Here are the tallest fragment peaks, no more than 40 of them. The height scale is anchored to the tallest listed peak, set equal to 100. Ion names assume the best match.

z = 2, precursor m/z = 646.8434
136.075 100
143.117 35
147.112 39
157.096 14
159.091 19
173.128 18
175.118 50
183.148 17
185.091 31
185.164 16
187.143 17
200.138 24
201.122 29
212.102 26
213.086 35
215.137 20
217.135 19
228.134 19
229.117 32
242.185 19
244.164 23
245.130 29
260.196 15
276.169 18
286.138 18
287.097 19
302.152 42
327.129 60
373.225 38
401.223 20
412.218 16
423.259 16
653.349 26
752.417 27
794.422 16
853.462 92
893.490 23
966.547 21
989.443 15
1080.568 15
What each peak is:
- 147.112: y1 +K
- 260.196: y2 +I
- 423.259: y3 +Y
- 653.349: y5 +TE
- 752.417: y6 +V
- 853.462: y7 +T
- 966.547: y8 +I
- 213.086: b2 +DP
- 327.129: b3 +N
- 242.185: y2-H2O
- 185.091: a2
- 173.128: internal-TV-CO
- 187.143: internal-IT-CO
- 200.138: internal-NI-CO
- 201.122: internal-TV
- 212.102: internal-PN
- 215.137: internal-IT
- 228.134: internal-NI
- 136.075: Y immonium
Putative peptide: DPNITVTEYIK
Probability: 99%
Formula: C58H93N13O20 | Calculated mass: 1291.6660 Da | Error: +4.8 ppm | Intensity explained: 56% | Cleavages seen: 8 of 10 | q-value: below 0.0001 | Protein: Elongation factor Ts, chloroplastic (tsf, Q9TK50) | Location: 168-178 | Order not fixed by the main ion series: D1-P2, T7-E8

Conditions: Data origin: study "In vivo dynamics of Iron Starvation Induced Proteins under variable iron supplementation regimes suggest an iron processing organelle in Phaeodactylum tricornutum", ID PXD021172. The specimen is from Phaeodactylum tricornutum. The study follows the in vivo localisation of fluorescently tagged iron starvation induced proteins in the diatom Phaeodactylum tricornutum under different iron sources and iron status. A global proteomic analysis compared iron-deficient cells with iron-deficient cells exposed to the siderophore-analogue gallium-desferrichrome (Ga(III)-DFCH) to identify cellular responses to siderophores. The sample: material: cells. Enzyme: trypsin. Data acquired on Q Exactive Plus.